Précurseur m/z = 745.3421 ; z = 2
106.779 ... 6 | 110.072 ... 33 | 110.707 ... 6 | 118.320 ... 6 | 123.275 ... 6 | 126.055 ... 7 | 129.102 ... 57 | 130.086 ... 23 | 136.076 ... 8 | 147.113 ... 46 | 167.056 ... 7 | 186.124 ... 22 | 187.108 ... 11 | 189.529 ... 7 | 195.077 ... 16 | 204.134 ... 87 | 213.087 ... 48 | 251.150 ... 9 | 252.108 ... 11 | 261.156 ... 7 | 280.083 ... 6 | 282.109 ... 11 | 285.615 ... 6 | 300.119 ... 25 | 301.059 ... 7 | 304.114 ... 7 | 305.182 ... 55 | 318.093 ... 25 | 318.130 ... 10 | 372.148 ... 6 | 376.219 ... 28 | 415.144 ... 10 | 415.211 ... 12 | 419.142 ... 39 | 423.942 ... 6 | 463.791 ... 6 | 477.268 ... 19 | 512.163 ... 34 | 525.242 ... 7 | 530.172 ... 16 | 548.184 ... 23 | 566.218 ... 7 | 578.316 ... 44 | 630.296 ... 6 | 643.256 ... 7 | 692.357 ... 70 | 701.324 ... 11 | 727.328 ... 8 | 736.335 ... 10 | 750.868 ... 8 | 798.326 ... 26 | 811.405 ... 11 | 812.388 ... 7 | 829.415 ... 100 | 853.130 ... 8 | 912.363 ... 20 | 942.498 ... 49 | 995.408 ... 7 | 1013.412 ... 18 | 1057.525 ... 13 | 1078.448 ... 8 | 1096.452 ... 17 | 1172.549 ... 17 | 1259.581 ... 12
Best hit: [Acetyl]-STSDDIHNTTATGK
Reliability: confident
Molecular formula: C59H96N18O27
Theoretical neutral mass: 1488.6692 Da
Precursor mass error: +0.3 ppm
Share of listed intensity explained: 83%
Cleavages seen: 12 of 13
Observed mass: 1488.670 Da
Stretches of unproven order: S1-T2
Explained peaks: 147.113: y1 +K | 204.134: y2 +G | 305.182: y3 +T | 376.219: y4 +A | 477.268: y5 +T | 578.316: y6 +T | 692.357: y7 +N | 829.415: y8 +H | 415.211: y8++ | 942.498: y9 +I | 1057.525: y10 +D | 1172.549: y11 +D | 1259.581: y12 +S | 630.296: y12++ | 318.130: b3 +[Acetyl]-STS | 548.184: b5 +DD | 798.326: b7 +IH | 912.363: b8 +N | 1013.412: b9 +T | 129.102: y1-H2O | 130.086: y1-NH3 | 186.124: y2-H2O | 187.108: y2-NH3 | 811.405: y8-H2O | 812.388: y8-NH3 | 213.087: b2-H2O | 300.119: b3-H2O | 415.144: b4-H2O | 530.172: b5-H2O | 643.256: b6-H2O | 995.408: b9-H2O | 1096.452: b10-H2O | 736.335: precursor-H2O++ | 251.150: internal-IH | 252.108: internal-HN | 304.114: internal-TSD | 318.093: internal-SDD | 419.142: internal-TSDD | 110.072: imm. H

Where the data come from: The proteins had been digested by trypsin. What were the spectra measured on? Q Exactive. The software merged each recognised isotope cluster into one peak at charge 1.